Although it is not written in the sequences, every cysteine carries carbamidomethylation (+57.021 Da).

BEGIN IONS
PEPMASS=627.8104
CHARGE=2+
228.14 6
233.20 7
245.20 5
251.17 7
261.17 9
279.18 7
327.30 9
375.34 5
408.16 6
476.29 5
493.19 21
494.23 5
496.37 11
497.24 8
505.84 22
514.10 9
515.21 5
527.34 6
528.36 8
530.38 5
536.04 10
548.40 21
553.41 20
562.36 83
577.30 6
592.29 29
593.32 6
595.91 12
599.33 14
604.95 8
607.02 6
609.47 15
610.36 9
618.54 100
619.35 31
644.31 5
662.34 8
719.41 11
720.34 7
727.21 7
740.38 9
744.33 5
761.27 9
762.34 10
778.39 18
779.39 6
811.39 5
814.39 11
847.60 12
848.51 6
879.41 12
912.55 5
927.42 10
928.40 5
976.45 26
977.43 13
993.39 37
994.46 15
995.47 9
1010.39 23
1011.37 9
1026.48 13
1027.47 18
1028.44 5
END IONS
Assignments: 245.20 y2 | 493.19 y4 | 719.41 y6 | 847.60 y7 | 976.45 y8 | 279.18 b2 | 408.16 b3 | 536.04 b4 | 762.34 b6 | 1010.39 b8 | 505.84 b8^2+ | 562.36 b9^2+ | 261.17 b2-18 | 744.33 b6-18 | 993.39 b8-17 | 251.17 a2 | 618.54 parent-18^2+ | 494.23 y4 isotope | 720.34 y6 isotope | 848.51 y7 isotope | 977.43 y8 isotope | 994.46 b8-17 isotope | 1011.37 b8 isotope
Potential peptides: {"FMEKPETM[Oxidation]LL": "99%"}
Modifications: oxidation on M8; Cleavages seen: 6 of 9; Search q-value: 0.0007; Observed mass: 1253.606 Da

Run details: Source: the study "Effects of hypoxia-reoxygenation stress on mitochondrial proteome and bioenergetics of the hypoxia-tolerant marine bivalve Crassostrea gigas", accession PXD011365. The biological material was derived from Magallana gigas. Sample conditions: material: gill mitochondria; extract: phosphoprotein-enriched mitochondrial proteins. Protein digestion was performed with trypsin. MS2 resolution: low (0.5 m/z tolerance).